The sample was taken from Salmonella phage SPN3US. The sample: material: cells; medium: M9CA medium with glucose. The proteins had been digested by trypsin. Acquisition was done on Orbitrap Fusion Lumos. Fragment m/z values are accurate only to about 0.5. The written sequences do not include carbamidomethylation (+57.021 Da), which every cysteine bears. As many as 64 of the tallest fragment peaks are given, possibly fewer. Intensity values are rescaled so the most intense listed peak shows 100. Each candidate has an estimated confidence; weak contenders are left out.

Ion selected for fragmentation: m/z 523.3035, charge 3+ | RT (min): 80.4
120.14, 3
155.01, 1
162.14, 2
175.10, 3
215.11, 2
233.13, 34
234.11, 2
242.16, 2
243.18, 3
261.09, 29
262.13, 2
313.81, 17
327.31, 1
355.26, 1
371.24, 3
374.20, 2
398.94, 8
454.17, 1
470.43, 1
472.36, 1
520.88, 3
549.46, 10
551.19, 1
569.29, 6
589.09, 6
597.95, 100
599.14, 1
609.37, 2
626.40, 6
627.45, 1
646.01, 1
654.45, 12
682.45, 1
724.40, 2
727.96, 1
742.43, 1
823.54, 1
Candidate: (ac)-AFLPGSLVDVRPVR
Certainty: 85%
Precursor mass error: +0.3 ppm
Share of listed intensity explained: 86%
Backbone bonds with an ion: 7 of 13
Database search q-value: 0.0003
Annotation: Imm-F (120.14); y1+ (175.10); a2+ (233.13); b2-H2O+ (243.18); b2+ (261.09); y5++ (313.81); y3+ (371.24); b3+ (374.20); y11+++ (398.94); y9++ (520.88); y10++ (549.46); y11++ (597.95); y5+ (626.40); y5+ isotope (627.45); y12++ (654.45)